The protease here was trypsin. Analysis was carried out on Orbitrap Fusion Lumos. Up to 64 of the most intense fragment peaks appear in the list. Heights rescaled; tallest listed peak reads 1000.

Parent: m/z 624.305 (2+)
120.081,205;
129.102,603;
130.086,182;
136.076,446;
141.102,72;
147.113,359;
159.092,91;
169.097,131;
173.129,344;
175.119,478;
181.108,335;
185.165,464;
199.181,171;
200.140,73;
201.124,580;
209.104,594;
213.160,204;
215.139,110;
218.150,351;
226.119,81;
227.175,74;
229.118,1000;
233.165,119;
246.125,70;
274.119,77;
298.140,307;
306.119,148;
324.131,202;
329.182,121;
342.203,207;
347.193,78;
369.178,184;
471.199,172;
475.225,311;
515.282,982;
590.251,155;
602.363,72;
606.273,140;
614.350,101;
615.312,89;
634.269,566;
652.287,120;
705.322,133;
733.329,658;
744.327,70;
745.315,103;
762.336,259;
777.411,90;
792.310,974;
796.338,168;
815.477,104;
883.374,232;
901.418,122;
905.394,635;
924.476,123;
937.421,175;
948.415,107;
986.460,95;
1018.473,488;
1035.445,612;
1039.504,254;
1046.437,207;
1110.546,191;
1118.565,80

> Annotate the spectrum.
y1 +K	147.113
y2 +A	218.150
y3 +E	347.193
y5 +PA	515.282
y6 +V	614.350
y7 +Y	777.411
y8 +F	924.476
y9 +N(+0.98)	1039.504
y10 +A	1110.546
b2 +HA	209.104
b3 +N(+0.98)	324.131
b4 +F	471.199
b5 +Y	634.269
b6 +V	733.329
b8 +PA	901.418
y1-H2O	129.102
y1-NH3	130.086
y2-H2O	200.140
y2-NH3	201.124
y3-H2O	329.182
b3-H2O	306.119
a2	181.108
internal PA-CO	141.102
internal PA	169.097
internal PAE	298.140
internal PAEA	369.178
imm(F)	120.081
imm(Y)	136.076

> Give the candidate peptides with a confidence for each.
1) HAN(+0.98)FYVPAEAK, high

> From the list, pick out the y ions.
y1, y2, y3, y5, y6, y7, y8, y9 and y10.

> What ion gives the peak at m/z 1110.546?
m/z 1110.546, ion y10, the last 10 residues (ANFYVPAEAK), charge 1+.